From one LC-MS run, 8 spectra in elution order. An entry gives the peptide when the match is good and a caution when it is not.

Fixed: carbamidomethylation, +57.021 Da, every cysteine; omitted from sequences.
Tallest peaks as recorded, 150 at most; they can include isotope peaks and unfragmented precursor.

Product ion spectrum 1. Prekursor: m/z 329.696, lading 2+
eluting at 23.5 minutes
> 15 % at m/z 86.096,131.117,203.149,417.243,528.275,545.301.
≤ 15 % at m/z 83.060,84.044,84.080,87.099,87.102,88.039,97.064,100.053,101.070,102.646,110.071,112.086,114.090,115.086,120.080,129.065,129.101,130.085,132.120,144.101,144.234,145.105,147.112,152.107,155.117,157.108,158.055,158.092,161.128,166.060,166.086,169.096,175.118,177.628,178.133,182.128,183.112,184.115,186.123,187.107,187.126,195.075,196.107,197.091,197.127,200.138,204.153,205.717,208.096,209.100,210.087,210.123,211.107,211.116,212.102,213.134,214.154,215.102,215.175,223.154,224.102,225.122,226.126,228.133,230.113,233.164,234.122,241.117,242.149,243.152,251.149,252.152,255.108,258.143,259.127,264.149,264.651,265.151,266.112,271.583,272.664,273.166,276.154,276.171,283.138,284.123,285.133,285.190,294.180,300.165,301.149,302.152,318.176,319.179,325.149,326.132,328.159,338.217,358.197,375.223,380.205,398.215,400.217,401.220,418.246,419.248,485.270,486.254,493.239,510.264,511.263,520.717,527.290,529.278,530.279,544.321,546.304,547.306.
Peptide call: unassigned
Neutral mass: 657.377 Da

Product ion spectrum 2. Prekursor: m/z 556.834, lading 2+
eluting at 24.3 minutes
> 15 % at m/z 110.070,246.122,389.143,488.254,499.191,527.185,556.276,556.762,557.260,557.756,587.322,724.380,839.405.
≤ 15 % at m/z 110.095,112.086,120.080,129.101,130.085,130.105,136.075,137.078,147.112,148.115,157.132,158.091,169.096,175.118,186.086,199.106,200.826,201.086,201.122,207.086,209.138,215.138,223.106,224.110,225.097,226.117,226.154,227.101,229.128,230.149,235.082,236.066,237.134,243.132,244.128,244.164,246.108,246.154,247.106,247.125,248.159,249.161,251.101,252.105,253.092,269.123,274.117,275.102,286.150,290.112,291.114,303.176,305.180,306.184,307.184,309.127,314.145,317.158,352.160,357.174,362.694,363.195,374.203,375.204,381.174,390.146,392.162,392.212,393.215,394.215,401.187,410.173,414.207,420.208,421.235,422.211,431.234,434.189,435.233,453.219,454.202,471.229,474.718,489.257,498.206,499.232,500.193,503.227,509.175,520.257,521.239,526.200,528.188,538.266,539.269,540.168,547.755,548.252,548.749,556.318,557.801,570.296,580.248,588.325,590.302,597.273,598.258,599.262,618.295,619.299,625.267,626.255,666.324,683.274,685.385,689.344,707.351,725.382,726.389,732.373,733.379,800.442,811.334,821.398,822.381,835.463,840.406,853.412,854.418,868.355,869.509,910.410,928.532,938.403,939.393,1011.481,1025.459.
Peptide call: not identified
Neutral mass: 1111.653 Da

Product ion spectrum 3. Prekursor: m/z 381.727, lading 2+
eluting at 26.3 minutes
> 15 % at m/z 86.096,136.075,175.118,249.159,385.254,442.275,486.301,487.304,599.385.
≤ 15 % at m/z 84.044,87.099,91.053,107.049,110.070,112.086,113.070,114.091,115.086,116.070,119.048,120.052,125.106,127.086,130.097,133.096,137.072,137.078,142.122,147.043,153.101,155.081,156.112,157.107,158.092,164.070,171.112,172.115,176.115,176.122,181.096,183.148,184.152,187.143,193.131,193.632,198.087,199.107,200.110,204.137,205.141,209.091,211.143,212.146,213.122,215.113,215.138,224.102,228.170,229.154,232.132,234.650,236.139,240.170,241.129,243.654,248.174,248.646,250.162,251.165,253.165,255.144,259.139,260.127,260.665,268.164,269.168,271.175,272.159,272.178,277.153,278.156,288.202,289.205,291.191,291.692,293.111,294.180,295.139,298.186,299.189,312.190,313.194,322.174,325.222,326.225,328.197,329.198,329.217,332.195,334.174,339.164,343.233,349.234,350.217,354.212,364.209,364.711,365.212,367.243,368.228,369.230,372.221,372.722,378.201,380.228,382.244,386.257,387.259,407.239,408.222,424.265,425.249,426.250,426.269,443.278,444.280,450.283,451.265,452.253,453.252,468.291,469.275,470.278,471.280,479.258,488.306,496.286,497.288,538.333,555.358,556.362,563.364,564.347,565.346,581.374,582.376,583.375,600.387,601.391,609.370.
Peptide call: none found
Neutral mass: 761.439 Da

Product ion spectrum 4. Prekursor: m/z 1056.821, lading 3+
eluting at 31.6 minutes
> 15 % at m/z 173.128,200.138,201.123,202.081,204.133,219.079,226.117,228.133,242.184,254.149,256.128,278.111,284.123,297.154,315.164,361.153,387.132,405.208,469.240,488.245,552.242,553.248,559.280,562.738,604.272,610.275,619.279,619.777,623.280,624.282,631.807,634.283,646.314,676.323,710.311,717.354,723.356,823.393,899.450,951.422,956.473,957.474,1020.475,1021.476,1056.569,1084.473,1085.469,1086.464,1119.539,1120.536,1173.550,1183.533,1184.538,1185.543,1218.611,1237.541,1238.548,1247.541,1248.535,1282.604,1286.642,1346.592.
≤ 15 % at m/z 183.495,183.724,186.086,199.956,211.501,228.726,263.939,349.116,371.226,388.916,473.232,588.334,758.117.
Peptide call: no reliable match
Neutral mass: 3167.441 Da

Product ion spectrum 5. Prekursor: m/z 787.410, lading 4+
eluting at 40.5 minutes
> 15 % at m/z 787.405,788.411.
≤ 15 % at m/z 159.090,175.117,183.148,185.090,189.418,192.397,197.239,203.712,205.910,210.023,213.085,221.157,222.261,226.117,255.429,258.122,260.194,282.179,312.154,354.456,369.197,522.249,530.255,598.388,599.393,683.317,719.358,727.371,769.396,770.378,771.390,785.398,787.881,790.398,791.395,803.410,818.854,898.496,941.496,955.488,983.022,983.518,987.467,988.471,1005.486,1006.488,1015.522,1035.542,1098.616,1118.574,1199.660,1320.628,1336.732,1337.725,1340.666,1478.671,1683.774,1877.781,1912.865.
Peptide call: KWFAWANTLFGEM(ox)IVHTSIHYPQILK
Confidence: very likely
Monoisotopic mass: 3145.6212 Da
Bond coverage: 11 of 25
Neutral mass: 3145.611 Da
Marked peaks: {"787.405": "p++++", "598.388": "y5+", "1005.486": "b8+", "159.090": "W immonium", "898.496": "y7+", "719.358": "b5+", "790.398": "b6+", "1337.725": "y11+ isotope", "1336.732": "y11+", "987.467": "b8-H2O+", "1118.574": "b9+", "1006.488": "b8+ isotope", "941.496": "y16++", "988.471": "b8-H2O+ isotope", "791.395": "b6+ isotope", "1098.616": "y9+", "599.393": "y5+ isotope", "1199.660": "y10+", "260.194": "y2+"}

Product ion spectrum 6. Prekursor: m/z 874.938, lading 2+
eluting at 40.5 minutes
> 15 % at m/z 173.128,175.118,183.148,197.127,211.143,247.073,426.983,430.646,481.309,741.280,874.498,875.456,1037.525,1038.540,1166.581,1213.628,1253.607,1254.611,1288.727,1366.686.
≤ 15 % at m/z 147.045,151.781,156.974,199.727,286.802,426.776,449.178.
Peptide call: unassigned
Neutral mass: 1747.861 Da

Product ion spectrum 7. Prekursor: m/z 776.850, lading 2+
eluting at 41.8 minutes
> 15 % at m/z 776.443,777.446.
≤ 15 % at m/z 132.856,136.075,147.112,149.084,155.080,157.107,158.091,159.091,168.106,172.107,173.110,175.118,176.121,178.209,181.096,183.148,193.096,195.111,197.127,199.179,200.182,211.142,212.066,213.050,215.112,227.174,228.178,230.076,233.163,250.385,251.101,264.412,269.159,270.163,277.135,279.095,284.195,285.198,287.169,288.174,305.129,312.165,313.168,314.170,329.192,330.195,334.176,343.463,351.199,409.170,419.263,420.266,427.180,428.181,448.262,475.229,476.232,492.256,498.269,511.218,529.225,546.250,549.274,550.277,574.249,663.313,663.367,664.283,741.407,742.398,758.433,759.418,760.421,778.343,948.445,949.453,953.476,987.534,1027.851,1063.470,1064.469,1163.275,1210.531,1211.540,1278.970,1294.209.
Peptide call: DNLFDGIDTSWNR
Confidence: very likely
Monoisotopic mass: 1551.6954 Da
Bond coverage: 7 of 12
Neutral mass: 1551.685 Da
Marked peaks: {"175.118": "y1+", "230.076": "b2+", "948.445": "y8+", "949.453": "y8+ isotope", "158.091": "y1-NH3+", "1063.470": "y9+", "1210.531": "y10+", "663.313": "y5+", "159.091": "W immonium", "475.229": "y3+", "1064.469": "y9+ isotope", "1211.540": "y10+ isotope", "157.107": "y1-H2O+", "212.066": "b2-H2O+", "176.121": "y1+ isotope", "213.050": "b2-NH3+"}

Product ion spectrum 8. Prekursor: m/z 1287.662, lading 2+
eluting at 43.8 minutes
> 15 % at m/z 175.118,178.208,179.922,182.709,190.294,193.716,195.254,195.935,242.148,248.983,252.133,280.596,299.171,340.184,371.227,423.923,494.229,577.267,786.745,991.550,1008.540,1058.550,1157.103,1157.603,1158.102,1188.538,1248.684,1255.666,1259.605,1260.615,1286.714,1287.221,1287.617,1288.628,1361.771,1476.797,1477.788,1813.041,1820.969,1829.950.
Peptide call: unknown
Neutral mass: 2573.309 Da

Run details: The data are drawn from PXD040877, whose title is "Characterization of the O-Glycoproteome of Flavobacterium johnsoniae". Material from Flavobacterium johnsoniae UW101 was analysed. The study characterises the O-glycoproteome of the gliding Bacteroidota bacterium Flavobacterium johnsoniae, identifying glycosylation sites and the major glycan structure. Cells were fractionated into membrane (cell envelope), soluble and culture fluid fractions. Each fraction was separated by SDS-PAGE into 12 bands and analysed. Sample details: strain: UW101; material: soluble fraction; extract: SDS-PAGE gel bands, trypsin digest. Peptides were generated by digestion with trypsin. Run on Orbitrap Fusion Lumos.